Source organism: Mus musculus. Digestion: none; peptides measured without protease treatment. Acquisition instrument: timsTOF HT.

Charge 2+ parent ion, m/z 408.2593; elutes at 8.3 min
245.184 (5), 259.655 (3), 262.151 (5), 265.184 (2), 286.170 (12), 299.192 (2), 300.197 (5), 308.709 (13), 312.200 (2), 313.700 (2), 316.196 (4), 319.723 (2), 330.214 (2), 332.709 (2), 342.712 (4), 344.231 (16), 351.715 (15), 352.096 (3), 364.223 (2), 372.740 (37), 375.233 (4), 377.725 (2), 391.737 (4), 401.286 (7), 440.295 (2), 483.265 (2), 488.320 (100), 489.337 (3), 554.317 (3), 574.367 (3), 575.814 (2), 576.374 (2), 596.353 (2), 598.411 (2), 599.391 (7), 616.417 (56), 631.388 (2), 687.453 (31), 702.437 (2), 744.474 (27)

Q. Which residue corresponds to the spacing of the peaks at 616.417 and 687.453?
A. Gap: 71.036 | Match: alanine (A) | Residue mass: 71.037

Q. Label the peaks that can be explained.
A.
* 245.184 = y(2)
* 286.170 = b(6)^2
* 300.197 = y(5)-17^2
* 308.709 = y(5)^2
* 342.712 = b(7)^2
* 344.231 = y(6)^2
* 364.223 = y(7)-17^2
* 372.740 = y(7)^2
* 401.286 = y(3)
* 488.320 = y(4)
* 598.411 = y(5)-18
* 599.391 = y(5)-17
* 616.417 = y(5)
* 687.453 = y(6)
* 744.474 = y(7)

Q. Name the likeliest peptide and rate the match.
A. AGAKSRLL [99%]